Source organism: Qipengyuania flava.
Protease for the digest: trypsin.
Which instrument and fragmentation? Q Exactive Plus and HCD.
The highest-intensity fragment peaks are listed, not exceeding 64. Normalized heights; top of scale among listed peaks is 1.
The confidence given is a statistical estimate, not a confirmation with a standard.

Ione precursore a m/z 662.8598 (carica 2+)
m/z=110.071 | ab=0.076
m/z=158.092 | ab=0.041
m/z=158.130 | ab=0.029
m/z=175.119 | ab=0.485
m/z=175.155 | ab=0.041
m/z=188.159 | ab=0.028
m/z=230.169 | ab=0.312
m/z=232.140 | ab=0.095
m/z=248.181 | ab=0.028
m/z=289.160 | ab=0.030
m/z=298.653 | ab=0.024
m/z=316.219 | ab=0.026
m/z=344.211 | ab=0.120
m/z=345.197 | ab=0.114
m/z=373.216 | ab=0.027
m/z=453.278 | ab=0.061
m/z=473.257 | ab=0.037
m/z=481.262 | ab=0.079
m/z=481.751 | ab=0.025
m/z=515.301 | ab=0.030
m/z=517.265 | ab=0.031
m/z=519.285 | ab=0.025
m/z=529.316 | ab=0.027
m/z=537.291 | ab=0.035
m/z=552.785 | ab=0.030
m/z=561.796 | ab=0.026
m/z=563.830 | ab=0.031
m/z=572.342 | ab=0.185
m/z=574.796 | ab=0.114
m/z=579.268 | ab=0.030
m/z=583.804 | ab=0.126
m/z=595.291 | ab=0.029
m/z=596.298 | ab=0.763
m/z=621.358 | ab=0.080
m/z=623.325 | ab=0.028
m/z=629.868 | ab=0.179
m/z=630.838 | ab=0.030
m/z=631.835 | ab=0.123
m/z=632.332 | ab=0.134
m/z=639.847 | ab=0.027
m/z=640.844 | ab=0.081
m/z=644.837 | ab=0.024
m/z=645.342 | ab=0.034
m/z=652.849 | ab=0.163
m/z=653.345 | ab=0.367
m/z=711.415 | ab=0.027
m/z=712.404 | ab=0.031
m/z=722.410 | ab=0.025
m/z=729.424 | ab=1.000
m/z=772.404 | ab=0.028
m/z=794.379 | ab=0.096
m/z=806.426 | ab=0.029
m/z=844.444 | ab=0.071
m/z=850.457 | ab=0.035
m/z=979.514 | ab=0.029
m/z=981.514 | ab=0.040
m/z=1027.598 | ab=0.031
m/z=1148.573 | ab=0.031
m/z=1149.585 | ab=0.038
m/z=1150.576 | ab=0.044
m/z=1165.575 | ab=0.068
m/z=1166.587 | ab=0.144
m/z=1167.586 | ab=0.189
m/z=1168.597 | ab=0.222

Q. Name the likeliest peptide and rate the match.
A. (+229.16)-NHDPISGTVR
How sure: 0.99

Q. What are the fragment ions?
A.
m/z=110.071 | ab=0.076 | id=imm(H)
m/z=158.092 | ab=0.041 | id=y1-NH3
m/z=158.130 | ab=0.029 | id=?
m/z=175.119 | ab=0.485 | id=y1
m/z=175.155 | ab=0.041 | id=?
m/z=188.159 | ab=0.028 | id=?
m/z=230.169 | ab=0.312 | id=tag ion
m/z=232.140 | ab=0.095 | id=?
m/z=248.181 | ab=0.028 | id=?
m/z=289.160 | ab=0.030 | id=?
m/z=298.653 | ab=0.024 | id=?
m/z=316.219 | ab=0.026 | id=a1
m/z=344.211 | ab=0.120 | id=b1
m/z=345.197 | ab=0.114 | id=?
m/z=373.216 | ab=0.027 | id=?
m/z=453.278 | ab=0.061 | id=a2
m/z=473.257 | ab=0.037 | id=?
m/z=481.262 | ab=0.079 | id=?
m/z=481.751 | ab=0.025 | id=?
m/z=515.301 | ab=0.030 | id=?
m/z=517.265 | ab=0.031 | id=b8-H2O^2+
m/z=519.285 | ab=0.025 | id=y5
m/z=529.316 | ab=0.027 | id=?
m/z=537.291 | ab=0.035 | id=?
m/z=552.785 | ab=0.030 | id=?
m/z=561.796 | ab=0.026 | id=?
m/z=563.830 | ab=0.031 | id=?
m/z=572.342 | ab=0.185 | id=?
m/z=574.796 | ab=0.114 | id=?
m/z=579.268 | ab=0.030 | id=b3-NH3
m/z=583.804 | ab=0.126 | id=?
m/z=595.291 | ab=0.029 | id=?
m/z=596.298 | ab=0.763 | id=b3
m/z=621.358 | ab=0.080 | id=?
m/z=623.325 | ab=0.028 | id=?
m/z=629.868 | ab=0.179 | id=?
m/z=630.838 | ab=0.030 | id=?
m/z=631.835 | ab=0.123 | id=?
m/z=632.332 | ab=0.134 | id=?
m/z=639.847 | ab=0.027 | id=?
m/z=640.844 | ab=0.081 | id=?
m/z=644.837 | ab=0.024 | id=?
m/z=645.342 | ab=0.034 | id=?
m/z=652.849 | ab=0.163 | id=?
m/z=653.345 | ab=0.367 | id=?
m/z=711.415 | ab=0.027 | id=y7-H2O
m/z=712.404 | ab=0.031 | id=y7-NH3
m/z=722.410 | ab=0.025 | id=?
m/z=729.424 | ab=1.000 | id=y7
m/z=772.404 | ab=0.028 | id=?
m/z=794.379 | ab=0.096 | id=?
m/z=806.426 | ab=0.029 | id=b5
m/z=844.444 | ab=0.071 | id=y8
m/z=850.457 | ab=0.035 | id=?
m/z=979.514 | ab=0.029 | id=?
m/z=981.514 | ab=0.040 | id=y9
m/z=1027.598 | ab=0.031 | id=?
m/z=1148.573 | ab=0.031 | id=?
m/z=1149.585 | ab=0.038 | id=?
m/z=1150.576 | ab=0.044 | id=?
m/z=1165.575 | ab=0.068 | id=?
m/z=1166.587 | ab=0.144 | id=?
m/z=1167.586 | ab=0.189 | id=?
m/z=1168.597 | ab=0.222 | id=?

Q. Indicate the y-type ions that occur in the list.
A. y1, y5, y7, y8 and y9.

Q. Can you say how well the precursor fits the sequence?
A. The calculated value is m/z 662.8622, and the resulting error is -3.6 ppm.

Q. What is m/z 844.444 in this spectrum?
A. m/z 844.444: y8, the last 8 residues (DPISGTVR), charge 1+.